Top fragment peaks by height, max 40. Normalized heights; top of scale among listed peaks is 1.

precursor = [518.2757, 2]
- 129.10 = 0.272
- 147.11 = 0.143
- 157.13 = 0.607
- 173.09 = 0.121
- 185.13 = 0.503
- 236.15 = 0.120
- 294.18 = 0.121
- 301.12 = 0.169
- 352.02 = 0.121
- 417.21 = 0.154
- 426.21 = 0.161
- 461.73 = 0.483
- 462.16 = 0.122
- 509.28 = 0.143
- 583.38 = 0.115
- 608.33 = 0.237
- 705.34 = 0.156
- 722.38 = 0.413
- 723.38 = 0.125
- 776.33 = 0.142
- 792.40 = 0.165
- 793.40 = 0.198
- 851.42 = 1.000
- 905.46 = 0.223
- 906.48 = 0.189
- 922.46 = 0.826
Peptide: IAENGEKFK, very high
PTMs: none
Error: -2.7 ppm
Explained intensity: 70%
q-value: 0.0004
From protein: Tyrosine--tRNA ligase (tyrS, A0A4P9C8D3)
Protein positions: 95-103
Ions assigned:
- 129.10 = 0.272 = y(1)-H2O+
- 147.11 = 0.143 = y(1)+
- 157.13 = 0.607 = a(2)+
- 173.09 = 0.121 = unassigned
- 185.13 = 0.503 = b(2)+
- 236.15 = 0.120 = unassigned
- 294.18 = 0.121 = y(2)+
- 301.12 = 0.169 = unassigned
- 352.02 = 0.121 = unassigned
- 417.21 = 0.154 = y(7)-H2O++
- 426.21 = 0.161 = y(7)++
- 461.73 = 0.483 = y(8)++
- 462.16 = 0.122 = unassigned
- 509.28 = 0.143 = unassigned
- 583.38 = 0.115 = unassigned
- 608.33 = 0.237 = y(5)+
- 705.34 = 0.156 = unassigned
- 722.38 = 0.413 = y(6)+
- 723.38 = 0.125 = unassigned
- 776.33 = 0.142 = unassigned
- 792.40 = 0.165 = unassigned
- 793.40 = 0.198 = unassigned
- 851.42 = 1.000 = y(7)+
- 905.46 = 0.223 = unassigned
- 906.48 = 0.189 = unassigned
- 922.46 = 0.826 = y(8)+

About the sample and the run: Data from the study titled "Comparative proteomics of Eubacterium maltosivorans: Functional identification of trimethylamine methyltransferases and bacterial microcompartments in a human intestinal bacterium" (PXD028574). The analysed material came from Eubacterium maltosivorans. Recorded for this sample: material: cells; medium: basal medium with 2.5 g/L peptone and 2.5 g/L yeast extract; time: late exponential phase. The proteins underwent trypsin digestion. How were the spectra acquired? On Orbitrap Exploris 480, using HCD.